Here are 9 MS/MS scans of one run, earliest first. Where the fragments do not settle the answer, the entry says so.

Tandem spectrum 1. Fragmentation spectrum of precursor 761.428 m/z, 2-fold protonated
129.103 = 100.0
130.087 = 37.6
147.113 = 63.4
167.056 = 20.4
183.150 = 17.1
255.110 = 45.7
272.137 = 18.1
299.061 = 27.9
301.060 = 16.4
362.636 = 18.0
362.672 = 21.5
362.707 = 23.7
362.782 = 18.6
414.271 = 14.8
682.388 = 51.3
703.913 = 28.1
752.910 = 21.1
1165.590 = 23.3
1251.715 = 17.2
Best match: DRPISLPNQSGPIK (90%)
Precursor neutral mass: 1520.841 Da
Ion assignments:
129.103 = 100.0 y1-H2O
130.087 = 37.6 y1-NH3
147.113 = 63.4 y1
167.056 = 20.4 ?
183.150 = 17.1 ?
255.110 = 45.7 b2-NH3
272.137 = 18.1 b2
299.061 = 27.9 ?
301.060 = 16.4 ?
362.636 = 18.0 ?
362.672 = 21.5 ?
362.707 = 23.7 ?
362.782 = 18.6 ?
414.271 = 14.8 y4
682.388 = 51.3 b6
703.913 = 28.1 y13²⁺
752.910 = 21.1 prec-NH3²⁺
1165.590 = 23.3 b11
1251.715 = 17.2 ?

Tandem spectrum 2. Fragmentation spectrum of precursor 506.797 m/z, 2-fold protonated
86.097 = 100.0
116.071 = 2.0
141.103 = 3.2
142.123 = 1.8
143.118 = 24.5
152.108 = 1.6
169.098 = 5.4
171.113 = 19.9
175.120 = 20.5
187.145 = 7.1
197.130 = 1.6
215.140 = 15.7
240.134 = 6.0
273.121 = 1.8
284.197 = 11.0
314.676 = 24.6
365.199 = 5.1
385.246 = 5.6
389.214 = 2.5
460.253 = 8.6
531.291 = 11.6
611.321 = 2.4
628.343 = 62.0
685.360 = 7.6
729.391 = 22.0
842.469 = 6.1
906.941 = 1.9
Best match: no confident match
Precursor neutral mass: 1011.579 Da

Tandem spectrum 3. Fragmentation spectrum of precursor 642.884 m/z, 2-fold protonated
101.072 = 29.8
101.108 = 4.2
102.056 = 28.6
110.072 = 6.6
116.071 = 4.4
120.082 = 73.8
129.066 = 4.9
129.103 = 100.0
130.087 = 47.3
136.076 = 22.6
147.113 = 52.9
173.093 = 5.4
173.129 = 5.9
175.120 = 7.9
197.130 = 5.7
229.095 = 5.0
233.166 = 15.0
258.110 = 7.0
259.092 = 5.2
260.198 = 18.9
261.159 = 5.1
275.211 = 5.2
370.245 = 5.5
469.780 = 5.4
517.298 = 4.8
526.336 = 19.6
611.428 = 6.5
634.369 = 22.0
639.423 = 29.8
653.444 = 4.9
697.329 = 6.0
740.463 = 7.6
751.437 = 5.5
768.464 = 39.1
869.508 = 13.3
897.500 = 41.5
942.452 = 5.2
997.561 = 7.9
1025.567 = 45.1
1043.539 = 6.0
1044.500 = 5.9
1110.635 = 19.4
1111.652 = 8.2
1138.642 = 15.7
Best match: QLRKEIEQLK (40%)
Precursor neutral mass: 1283.753 Da
Ion assignments:
101.072 = 29.8 a1
101.108 = 4.2 ?
102.056 = 28.6 ?
110.072 = 6.6 ?
116.071 = 4.4 ?
120.082 = 73.8 ?
129.066 = 4.9 ?
129.103 = 100.0 y1-H2O
130.087 = 47.3 y1-NH3
136.076 = 22.6 ?
147.113 = 52.9 y1
173.093 = 5.4 ?
173.129 = 5.9 ?
175.120 = 7.9 ?
197.130 = 5.7 ?
229.095 = 5.0 ?
233.166 = 15.0 ?
258.110 = 7.0 ?
259.092 = 5.2 ?
260.198 = 18.9 y2
261.159 = 5.1 ?
275.211 = 5.2 ?
370.245 = 5.5 ?
469.780 = 5.4 ?
517.298 = 4.8 y4
526.336 = 19.6 b4
611.428 = 6.5 ?
634.369 = 22.0 prec-NH3²⁺
639.423 = 29.8 ?
653.444 = 4.9 ?
697.329 = 6.0 ?
740.463 = 7.6 ?
751.437 = 5.5 b6-NH3
768.464 = 39.1 b6
869.508 = 13.3 y7-H2O
897.500 = 41.5 b7
942.452 = 5.2 ?
997.561 = 7.9 ?
1025.567 = 45.1 b8
1043.539 = 6.0 ?
1044.500 = 5.9 ?
1110.635 = 19.4 ?
1111.652 = 8.2 ?
1138.642 = 15.7 b9

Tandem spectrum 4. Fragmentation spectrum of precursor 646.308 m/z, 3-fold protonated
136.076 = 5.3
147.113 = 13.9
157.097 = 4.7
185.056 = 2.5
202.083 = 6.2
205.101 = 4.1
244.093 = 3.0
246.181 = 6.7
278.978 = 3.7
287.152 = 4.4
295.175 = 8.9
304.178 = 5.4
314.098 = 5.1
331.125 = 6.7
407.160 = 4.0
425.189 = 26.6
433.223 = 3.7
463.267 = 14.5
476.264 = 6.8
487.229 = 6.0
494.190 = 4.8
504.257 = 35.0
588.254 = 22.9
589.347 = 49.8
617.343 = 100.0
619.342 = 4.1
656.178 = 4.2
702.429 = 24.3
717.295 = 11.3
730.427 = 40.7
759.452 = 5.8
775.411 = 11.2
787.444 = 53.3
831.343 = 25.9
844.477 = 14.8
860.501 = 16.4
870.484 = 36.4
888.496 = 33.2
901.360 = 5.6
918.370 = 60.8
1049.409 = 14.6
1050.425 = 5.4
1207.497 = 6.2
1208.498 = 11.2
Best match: unknown
Precursor neutral mass: 1935.902 Da

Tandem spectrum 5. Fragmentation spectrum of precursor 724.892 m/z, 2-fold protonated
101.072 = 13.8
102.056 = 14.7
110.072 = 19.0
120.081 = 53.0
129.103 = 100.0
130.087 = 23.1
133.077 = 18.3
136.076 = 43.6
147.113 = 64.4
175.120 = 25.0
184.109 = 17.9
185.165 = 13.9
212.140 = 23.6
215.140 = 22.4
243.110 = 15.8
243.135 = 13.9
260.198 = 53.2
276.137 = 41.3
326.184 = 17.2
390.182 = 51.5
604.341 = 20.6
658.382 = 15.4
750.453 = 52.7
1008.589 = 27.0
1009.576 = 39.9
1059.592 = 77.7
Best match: M(ox)KNPPDPFVFIK (85%)
Precursor neutral mass: 1447.769 Da
Ion assignments:
101.072 = 13.8 ?
102.056 = 14.7 ?
110.072 = 19.0 ?
120.081 = 53.0 Imm-F
129.103 = 100.0 y1-H2O
130.087 = 23.1 y1-NH3
133.077 = 18.3 ?
136.076 = 43.6 ?
147.113 = 64.4 y1
175.120 = 25.0 ?
184.109 = 17.9 ?
185.165 = 13.9 ?
212.140 = 23.6 b2-CH4SO
215.140 = 22.4 ?
243.110 = 15.8 ?
243.135 = 13.9 ?
260.198 = 53.2 y2
276.137 = 41.3 b2
326.184 = 17.2 b3-CH4SO
390.182 = 51.5 b3
604.341 = 20.6 ?
658.382 = 15.4 ?
750.453 = 52.7 y6
1008.589 = 27.0 ?
1009.576 = 39.9 ?
1059.592 = 77.7 y9

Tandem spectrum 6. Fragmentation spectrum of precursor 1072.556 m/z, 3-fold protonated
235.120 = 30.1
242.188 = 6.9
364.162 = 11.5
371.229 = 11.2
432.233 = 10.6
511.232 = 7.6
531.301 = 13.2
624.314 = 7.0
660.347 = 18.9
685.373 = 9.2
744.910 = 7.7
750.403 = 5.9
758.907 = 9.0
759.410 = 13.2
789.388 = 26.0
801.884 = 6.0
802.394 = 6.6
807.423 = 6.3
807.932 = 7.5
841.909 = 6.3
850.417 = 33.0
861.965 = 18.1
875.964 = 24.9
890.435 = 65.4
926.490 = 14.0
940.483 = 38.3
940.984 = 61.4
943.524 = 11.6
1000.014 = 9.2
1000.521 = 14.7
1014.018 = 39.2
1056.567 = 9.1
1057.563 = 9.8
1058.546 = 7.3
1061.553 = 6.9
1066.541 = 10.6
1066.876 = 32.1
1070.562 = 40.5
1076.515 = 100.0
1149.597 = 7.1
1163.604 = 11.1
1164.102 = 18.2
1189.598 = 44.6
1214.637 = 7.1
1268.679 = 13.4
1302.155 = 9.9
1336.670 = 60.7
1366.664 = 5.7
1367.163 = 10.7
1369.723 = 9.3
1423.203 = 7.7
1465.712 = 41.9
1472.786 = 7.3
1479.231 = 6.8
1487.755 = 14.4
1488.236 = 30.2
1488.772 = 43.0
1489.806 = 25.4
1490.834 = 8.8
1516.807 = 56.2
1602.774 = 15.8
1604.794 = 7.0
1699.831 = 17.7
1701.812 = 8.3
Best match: no reliable match
Precursor neutral mass: 3214.646 Da

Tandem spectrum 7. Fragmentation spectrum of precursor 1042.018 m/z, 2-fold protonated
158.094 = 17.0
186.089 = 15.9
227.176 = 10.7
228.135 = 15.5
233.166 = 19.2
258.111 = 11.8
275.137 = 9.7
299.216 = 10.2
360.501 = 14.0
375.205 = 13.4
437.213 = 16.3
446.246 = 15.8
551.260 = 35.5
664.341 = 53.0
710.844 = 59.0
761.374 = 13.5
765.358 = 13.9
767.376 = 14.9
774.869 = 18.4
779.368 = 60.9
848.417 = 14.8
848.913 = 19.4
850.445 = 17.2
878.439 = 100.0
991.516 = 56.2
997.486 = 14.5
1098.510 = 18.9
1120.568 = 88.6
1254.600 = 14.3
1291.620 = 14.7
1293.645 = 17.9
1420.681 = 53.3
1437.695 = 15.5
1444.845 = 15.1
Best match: no confident match
Precursor neutral mass: 2082.021 Da

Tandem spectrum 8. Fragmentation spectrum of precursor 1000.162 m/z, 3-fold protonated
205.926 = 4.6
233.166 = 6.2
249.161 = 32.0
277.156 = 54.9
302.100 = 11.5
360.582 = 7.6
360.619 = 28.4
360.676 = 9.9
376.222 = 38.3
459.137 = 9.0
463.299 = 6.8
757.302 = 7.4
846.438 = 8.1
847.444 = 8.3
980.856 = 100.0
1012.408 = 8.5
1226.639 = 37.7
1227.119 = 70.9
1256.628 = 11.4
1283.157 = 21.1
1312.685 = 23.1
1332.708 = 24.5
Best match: no peptide assigned
Precursor neutral mass: 2997.464 Da

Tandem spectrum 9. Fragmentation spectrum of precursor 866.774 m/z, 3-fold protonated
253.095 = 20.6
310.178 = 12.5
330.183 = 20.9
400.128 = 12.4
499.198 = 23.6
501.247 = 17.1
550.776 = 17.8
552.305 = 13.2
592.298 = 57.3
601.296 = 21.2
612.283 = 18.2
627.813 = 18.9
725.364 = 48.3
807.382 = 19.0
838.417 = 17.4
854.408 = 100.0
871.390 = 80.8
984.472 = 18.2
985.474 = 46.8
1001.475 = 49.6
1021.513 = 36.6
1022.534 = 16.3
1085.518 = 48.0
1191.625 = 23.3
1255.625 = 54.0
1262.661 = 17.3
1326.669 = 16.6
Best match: not identified
Precursor neutral mass: 2597.300 Da

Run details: Taxon: Dictyostelium discoideum. The study identifies the PripA-TbcrA complex acting as a Rab GAP cascade during macropinosome maturation in Dictyostelium. Proteins bound to PripA-GFP were pulled down with anti-GFP beads, separated by SDS-PAGE, and each lane was cut into three slices for LC-MS/MS. Enzyme used for proteolysis: trypsin. Data were collected with HCD fragmentation on Q Exactive.